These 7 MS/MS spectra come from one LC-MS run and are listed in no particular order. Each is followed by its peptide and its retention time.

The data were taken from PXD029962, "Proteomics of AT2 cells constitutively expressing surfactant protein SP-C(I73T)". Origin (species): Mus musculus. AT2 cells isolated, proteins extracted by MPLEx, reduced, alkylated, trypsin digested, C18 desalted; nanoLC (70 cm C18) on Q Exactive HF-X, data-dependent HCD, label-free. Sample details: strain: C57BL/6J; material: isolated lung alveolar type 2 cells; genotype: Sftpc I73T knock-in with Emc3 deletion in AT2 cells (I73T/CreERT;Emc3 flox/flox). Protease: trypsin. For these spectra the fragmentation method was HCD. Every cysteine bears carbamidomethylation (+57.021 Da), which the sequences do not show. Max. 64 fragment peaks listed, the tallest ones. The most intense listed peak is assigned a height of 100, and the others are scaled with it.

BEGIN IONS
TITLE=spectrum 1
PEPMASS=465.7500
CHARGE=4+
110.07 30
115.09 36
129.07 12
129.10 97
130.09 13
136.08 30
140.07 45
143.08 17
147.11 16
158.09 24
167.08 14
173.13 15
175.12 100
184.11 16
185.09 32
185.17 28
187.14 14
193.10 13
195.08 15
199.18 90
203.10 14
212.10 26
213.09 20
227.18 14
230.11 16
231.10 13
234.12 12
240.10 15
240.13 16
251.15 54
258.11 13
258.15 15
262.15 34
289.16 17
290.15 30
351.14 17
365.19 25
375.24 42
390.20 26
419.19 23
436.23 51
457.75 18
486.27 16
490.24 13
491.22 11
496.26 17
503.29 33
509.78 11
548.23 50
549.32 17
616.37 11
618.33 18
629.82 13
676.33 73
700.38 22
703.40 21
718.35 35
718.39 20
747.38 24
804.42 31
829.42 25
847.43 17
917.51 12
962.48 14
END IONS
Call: LIQTEQETLKKEEDR (confidence 99%)
What each peak is: y1 at 175.12, a2 at 199.18, y5 at 676.33, y4 at 548.23, y6 at 804.42, y2 at 290.15, y1-NH3 at 158.09, y3 at 419.19, b2 at 227.18, y10-NH3 2+ at 629.82, y7 at 917.51, y8 2+ at 509.78
Probably co-isolated: LHNAIEGGTQLSR/3 at m/z 465.92, with b2 at 251.15, y2 at 262.15, b3 at 365.19, y3 at 375.24, b4 at 436.23, b5 at 549.32, y7 at 718.39, y8 at 847.43
tR = 26.4 min

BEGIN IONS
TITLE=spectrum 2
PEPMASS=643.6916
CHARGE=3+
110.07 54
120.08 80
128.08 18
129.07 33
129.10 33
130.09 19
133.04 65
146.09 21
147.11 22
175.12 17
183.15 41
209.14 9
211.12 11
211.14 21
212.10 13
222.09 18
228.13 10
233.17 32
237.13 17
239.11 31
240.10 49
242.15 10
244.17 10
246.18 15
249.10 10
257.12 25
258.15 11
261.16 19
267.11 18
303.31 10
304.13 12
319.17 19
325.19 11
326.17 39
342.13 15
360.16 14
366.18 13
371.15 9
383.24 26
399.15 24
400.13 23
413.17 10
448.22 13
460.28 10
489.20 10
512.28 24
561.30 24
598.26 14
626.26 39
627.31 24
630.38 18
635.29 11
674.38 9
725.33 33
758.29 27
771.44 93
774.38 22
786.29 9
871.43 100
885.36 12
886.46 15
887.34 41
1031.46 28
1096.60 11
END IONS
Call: FILASMGIPLDPLIEGSR (confidence 99%)
What each peak is: y7 at 771.44, imm(F) at 120.08, int(PLD) at 326.17, a2 at 233.17, y5 at 561.30, y3 at 319.17, b2 at 261.16, y1 at 175.12, y8 at 886.46, y4 at 448.22, y10 at 1096.60, y6 at 674.38
tR = 108.5 min

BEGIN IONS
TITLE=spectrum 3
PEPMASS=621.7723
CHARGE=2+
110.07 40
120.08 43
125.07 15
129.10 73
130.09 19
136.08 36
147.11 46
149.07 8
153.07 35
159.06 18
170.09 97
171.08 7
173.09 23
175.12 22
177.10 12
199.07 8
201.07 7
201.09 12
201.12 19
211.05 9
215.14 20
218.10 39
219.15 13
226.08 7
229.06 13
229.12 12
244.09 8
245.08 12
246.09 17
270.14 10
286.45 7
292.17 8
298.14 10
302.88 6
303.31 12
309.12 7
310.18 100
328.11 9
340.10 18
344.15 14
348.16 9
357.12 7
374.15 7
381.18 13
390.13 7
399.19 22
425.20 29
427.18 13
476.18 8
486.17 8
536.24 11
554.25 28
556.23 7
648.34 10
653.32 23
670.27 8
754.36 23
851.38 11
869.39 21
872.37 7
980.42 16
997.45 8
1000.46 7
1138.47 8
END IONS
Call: NMQDTVEDYK (confidence 99%)
What each peak is: y2 at 310.18, y1-H2O at 129.10, y1 at 147.11, a2 at 218.10, imm(Y) at 136.08, y3 at 425.20, y4 at 554.25, y6 at 754.36, y5 at 653.32, y7 at 869.39, y1-NH3 at 130.09, b2 at 246.09, y8-NH3 at 980.42, int(VED) at 344.15, b2-NH3 at 229.06, y7-H2O at 851.38, y4-H2O at 536.24, y2-H2O at 292.17, int(MQDT) at 476.18, y8 at 997.45, b3 at 374.15, b3-NH3 at 357.12
tR = 36.7 min

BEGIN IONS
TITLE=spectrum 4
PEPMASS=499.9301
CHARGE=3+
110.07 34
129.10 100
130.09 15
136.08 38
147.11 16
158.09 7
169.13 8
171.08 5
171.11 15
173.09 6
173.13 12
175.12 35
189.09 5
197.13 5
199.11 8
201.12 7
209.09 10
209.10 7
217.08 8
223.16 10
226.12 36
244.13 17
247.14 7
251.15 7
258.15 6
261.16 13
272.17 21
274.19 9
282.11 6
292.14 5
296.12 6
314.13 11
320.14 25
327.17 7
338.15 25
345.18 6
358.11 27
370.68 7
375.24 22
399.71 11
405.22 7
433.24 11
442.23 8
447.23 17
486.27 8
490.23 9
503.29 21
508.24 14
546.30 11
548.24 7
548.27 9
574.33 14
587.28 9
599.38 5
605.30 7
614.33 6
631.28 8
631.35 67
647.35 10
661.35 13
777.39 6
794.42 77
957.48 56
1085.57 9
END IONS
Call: VPTDKYYGAQTVR (confidence 99%)
What each peak is: y7 at 794.42, y6 at 631.35, y8 at 957.48, imm(Y) at 136.08, y1 at 175.12, y3 at 375.24, y4 at 503.29, int(TDKY) at 508.24, y5 at 574.33, int(PTD) at 314.13, y2 at 274.19, y9 at 1085.57, a2 at 169.13, int(PTDK) at 442.23, y4-NH3 at 486.27, y1-NH3 at 158.09, int(TDK-H2O) at 327.17, int(PTDKY) at 605.30, int(TDK) at 345.18, int(PTD-H2O) at 296.12, y7-NH3 at 777.39, y6-NH3 at 614.33, b2 at 197.13
tR = 26.5 min

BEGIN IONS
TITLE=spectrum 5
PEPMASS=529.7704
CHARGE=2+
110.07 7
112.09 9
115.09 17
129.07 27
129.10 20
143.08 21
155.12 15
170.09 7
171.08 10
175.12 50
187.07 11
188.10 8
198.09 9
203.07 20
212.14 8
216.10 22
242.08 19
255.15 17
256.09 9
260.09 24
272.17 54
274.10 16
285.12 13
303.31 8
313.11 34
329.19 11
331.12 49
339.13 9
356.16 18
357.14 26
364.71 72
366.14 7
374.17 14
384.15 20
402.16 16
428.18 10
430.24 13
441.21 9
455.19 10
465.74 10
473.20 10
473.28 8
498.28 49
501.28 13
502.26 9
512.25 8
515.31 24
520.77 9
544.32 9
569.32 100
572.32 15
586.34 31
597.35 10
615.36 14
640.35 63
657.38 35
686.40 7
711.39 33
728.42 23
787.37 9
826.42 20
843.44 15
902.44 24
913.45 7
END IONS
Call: AGSDAAASRPR (confidence 99%)
What each peak is: y5-NH3 at 569.32, y7 2+ at 364.71, y6-NH3 at 640.35, y2 at 272.17, y1 at 175.12, b4 at 331.12, y4-NH3 at 498.28, y6 at 657.38, b4-H2O at 313.11, y7-NH3 at 711.39, y5 at 586.34, b2 at 129.07, y4 at 515.31, int(GSD) at 260.09, y7 at 728.42, b3 at 216.10, int(AA) at 143.08, b5-H2O at 384.15, y8-NH3 at 826.42, int(SD) at 203.07, int(GSD-H2O) at 242.08, y2-NH3 at 255.15, int(AA-CO) at 115.09, b5 at 402.16, int(SDA) at 274.10, y8 at 843.44, a5 at 374.17, y6 2+ at 329.19, int(DA) at 187.07, b6-H2O at 455.19, b6 at 473.20, y9 2+ at 465.74, imm(R-NH3) at 112.09, b9 at 787.37, int(SDA-H2O) at 256.09, p-H2O 2+ at 520.77, b3-H2O at 198.09, a3 at 188.10, y9-NH3 at 913.45
tR = 4.2 min

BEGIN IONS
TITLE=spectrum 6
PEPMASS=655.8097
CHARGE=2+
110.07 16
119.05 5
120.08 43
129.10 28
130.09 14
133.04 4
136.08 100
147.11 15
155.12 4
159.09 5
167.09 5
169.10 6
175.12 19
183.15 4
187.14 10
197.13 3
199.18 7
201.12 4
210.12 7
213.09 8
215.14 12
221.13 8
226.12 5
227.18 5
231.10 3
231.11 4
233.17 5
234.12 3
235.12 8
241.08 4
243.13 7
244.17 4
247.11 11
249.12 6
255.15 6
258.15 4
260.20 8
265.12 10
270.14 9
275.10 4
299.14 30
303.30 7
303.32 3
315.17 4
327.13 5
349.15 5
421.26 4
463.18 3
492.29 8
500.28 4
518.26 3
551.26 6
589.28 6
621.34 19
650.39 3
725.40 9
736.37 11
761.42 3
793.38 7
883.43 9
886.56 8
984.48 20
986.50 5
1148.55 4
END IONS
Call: YYTFDEAFVR (confidence 99%)
What each peak is: imm(Y) at 136.08, imm(F) at 120.08, a2 at 299.14, y8 at 984.48, y5 at 621.34, y1 at 175.12, int(YT-H2O) at 247.11, y6 at 736.37, int(YT) at 265.12, y7 at 883.43, y4 at 492.29, int(TF-CO) at 221.13, int(TF) at 249.12, b2 at 327.13, y3 at 421.26, int(TF-H2O) at 231.11, int(FDEA) at 463.18
tR = 100.2 min

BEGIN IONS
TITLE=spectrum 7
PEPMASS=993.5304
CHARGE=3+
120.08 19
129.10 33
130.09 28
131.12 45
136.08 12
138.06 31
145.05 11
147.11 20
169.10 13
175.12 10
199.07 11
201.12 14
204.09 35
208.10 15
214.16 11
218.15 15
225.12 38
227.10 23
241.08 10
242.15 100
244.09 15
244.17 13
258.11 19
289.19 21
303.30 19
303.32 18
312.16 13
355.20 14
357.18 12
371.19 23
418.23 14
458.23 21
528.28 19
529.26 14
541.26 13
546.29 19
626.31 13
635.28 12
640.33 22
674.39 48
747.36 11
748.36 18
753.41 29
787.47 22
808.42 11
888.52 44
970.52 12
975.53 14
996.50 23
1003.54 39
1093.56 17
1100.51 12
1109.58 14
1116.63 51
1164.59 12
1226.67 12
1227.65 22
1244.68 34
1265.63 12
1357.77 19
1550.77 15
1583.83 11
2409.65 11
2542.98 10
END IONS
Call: LQESPAPEKGEVLGDALQLDTLKQEAAK (confidence 99%)
What each peak is: b2 at 242.15, y10 at 1116.63, y6 at 674.39, y8 at 888.52, y9 at 1003.54, b2-NH3 at 225.12, y11 at 1244.68, y1-H2O at 129.10, y1-NH3 at 130.09, int(PE) at 227.10, b3 at 371.19, y7 at 787.47, int(PEKGEV) at 640.33, y11-NH3 at 1227.65, b4 at 458.23, y3 at 289.19, y1 at 147.11, int(QE) at 258.11, y5 at 546.29, y5-H2O at 528.28, y12 at 1357.77, b15 at 1550.77, int(GDA) at 244.09, y2 at 218.15, y4 at 418.23, y2-NH3 at 201.12, int(PEK) at 355.20, y5-NH3 at 529.26, b6 at 626.31, int(PA) at 169.10, int(PEKGE) at 541.26, y11-H2O at 1226.67, int(QLD) at 357.18, b12 at 1265.63, y15-NH3 at 1583.83, a2 at 214.16
tR = 97.4 min